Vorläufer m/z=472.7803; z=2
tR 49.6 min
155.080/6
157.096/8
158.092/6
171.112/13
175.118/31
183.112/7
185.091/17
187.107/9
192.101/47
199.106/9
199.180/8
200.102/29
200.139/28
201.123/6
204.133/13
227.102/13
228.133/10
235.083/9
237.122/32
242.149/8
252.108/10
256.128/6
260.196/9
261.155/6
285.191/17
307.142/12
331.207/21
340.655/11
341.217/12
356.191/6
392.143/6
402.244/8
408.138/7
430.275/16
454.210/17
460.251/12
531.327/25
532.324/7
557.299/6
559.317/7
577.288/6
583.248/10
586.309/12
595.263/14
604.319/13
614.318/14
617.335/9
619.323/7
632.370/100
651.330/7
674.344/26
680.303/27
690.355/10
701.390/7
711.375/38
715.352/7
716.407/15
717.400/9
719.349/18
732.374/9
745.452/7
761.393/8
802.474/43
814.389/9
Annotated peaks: 175.118 is y1; 331.207 is y3; 430.275 is y4; 531.327 is y5; 632.370 is y6; 745.452 is y7; 802.474 is y8; 200.102 is b3; 158.092 is y1-NH3; 242.149 is AGI internal
Putative peptide: AAGITTVGVR
Confidence: almost certain
Intensity explained: 30%
Bond coverage: 7 of 9
Neutral mass: 943.546 Da
Order taken from the database: G8-V9

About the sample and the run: Proteins were cut into peptides with trypsin. Measurements were performed with Q Exactive as the instrument.